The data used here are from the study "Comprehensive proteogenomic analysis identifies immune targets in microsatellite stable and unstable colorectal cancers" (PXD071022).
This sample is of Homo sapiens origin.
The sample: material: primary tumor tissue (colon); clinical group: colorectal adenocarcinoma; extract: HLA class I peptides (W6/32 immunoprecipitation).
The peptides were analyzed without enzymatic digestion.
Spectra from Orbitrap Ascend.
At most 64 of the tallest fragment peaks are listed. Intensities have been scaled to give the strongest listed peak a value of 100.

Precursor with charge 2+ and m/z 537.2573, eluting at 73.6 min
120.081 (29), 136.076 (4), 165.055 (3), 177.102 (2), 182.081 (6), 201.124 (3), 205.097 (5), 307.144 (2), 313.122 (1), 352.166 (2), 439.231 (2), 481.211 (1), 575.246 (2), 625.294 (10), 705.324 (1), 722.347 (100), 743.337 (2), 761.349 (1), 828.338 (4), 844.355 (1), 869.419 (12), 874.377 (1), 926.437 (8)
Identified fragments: 182.081: y1+, 439.231: y3+, 625.294: y5+, 722.347: y6+, 869.419: y7+, 926.437: y8+, 205.097: b2+, 352.166: b3+, 705.324: y6-NH3+, 177.102: a2+, 120.081: F immonium, 136.076: Y immonium
Interpretation: FGFPGERTY
P(correct): 0.99
Formula: C51H68N12O14
Error: +2.1 ppm
Backbone bonds with an ion: 6 of 8
Protein: Lysyl oxidase homolog 2 (LOXL2, Q9Y4K0)
Protein's organism: Homo sapiens
Stretches of unproven order: G5-E6, R7-T8